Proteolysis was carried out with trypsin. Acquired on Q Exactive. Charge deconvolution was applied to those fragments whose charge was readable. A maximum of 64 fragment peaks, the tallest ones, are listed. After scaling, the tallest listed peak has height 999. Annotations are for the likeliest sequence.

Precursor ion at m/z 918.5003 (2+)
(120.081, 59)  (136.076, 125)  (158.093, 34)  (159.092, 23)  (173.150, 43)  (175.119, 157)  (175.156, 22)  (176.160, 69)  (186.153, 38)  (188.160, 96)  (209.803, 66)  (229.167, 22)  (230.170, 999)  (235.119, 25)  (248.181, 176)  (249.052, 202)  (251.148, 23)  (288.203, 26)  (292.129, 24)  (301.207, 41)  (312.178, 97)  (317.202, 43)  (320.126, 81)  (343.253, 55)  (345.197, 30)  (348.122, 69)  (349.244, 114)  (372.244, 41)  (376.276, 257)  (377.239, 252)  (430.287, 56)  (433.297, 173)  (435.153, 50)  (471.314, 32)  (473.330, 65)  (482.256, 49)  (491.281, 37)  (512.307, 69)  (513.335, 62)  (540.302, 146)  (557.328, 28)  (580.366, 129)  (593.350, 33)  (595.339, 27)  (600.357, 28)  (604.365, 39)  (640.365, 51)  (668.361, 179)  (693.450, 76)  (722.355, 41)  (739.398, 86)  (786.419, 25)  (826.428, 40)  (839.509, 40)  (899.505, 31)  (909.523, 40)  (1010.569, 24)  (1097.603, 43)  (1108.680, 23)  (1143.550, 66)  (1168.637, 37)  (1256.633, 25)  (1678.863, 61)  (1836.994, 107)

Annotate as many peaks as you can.
376.276 [y1 +K(+229.16)], 433.297 [y2 +G], 580.366 [y3 +F], 693.450 [y4 +L], 909.523 [y6 +SE], 1010.569 [y7 +T], 1097.603 [y8 +S], 1168.637 [y9 +A], 377.239 [b1 +(+229.16)-F], 540.302 [b2 +Y], 668.361 [b3 +Q], 739.398 [b4 +A], 826.428 [b5 +S], 1143.550 [b8 +TSE], 1256.633 [b9 +L], 349.244 [a1], 512.307 [a2], 640.365 [a3], 120.081 [imm F], 136.076 [imm Y], 230.170 [tag ion]

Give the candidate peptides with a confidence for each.
(+229.16)-FYQASTSELFGK(+229.16) [99%]

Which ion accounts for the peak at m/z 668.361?
Identity of m/z 668.361: b3 - the first 3 residues (FYQ), charge 1+.